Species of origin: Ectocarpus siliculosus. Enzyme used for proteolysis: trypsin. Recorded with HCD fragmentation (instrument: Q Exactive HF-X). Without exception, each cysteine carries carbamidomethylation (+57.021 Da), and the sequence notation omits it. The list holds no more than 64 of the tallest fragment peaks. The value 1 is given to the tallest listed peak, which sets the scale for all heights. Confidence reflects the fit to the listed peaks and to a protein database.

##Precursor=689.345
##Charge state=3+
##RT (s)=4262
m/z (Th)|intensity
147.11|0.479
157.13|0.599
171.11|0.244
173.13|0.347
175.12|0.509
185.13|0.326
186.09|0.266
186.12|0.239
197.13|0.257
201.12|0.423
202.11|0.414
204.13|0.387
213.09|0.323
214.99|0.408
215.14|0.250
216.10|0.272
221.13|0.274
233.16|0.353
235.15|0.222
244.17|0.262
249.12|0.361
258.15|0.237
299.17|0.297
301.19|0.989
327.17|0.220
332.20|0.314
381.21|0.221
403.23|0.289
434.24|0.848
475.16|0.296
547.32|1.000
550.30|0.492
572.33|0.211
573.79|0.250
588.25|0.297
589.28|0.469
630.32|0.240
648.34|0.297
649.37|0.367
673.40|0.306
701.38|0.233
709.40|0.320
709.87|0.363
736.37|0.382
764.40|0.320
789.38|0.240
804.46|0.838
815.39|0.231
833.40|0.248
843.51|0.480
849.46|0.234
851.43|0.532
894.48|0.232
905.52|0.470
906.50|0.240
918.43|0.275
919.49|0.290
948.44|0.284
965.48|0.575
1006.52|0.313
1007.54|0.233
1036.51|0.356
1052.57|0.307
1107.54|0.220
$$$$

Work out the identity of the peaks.
- 147.11: y1
- 204.13: y2
- 332.20: y3
- 403.23: y4
- 550.30: y5
- 649.37: y6
- 764.40: y7
- 851.43: y8
- 965.48: y9
- 1036.51: y10
- 1107.54: y11
- 185.13: b2
- 299.17: b3
- 648.34: b6
- 186.12: y2-H2O
- 948.44: y9-NH3
- 630.32: b6-H2O
- 157.13: a2

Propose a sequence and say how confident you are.
AINTFTPDVAANSDVFAQGK
Match probability: 99%
Alternative assignments: nothing close

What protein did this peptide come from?
Pyruvate dehydrogenase (PDH, D8LEK3), residues 286 to 305.

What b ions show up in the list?
b2, b3 and b6.